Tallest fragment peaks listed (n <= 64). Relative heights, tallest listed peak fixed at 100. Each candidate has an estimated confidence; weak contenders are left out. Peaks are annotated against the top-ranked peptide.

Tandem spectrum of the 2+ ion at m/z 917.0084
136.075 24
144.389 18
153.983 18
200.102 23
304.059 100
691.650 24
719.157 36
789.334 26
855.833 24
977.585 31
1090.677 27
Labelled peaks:
m/z 136.075: imm(Y)
m/z 200.102: b2
m/z 977.585: y9
m/z 1090.677: y10
Sequence: AQNAETGALAAVLSYILK
Certainty: 60%
Other possibilities: none close

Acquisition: Sample: Toxoplasma gondii. The digest was prepared with trypsin. Acquired on Q Exactive HF.